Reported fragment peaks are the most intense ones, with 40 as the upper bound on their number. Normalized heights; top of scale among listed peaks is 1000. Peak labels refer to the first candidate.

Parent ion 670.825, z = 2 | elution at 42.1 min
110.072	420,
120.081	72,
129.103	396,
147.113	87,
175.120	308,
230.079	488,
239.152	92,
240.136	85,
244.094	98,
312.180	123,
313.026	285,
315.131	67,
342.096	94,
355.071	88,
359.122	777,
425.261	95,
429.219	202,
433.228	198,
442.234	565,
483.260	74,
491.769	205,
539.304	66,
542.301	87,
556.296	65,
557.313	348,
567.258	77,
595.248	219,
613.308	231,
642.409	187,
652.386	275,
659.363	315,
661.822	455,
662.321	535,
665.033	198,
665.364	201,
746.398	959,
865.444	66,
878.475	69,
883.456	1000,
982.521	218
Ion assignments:
110.072 H immonium
120.081 F immonium
175.120 y1
230.079 b2
244.094 internal NE
312.180 y2
342.096 b3-17
359.122 b3
425.261 y3
433.228 y7-18^2
442.234 y7^2
483.260 y8-17^2
491.769 y8^2
556.296 y9^2
567.258 a5
595.248 b5
613.308 y10^2
659.363 y5
661.822 prec-18^2
662.321 prec-17^2
746.398 y6
865.444 y7-18
883.456 y7
982.521 y8
Proposed sequence: DNEVHSSFIHR [confident]
Matched intensity: 74%
From protein: Bone morphogenetic protein 7 (BMP7, P18075)
Taxon: Homo sapiens
Measured neutral mass: 1339.635 Da

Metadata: Sample source (organism): Homo sapiens. Precursor fragmentation: HCD.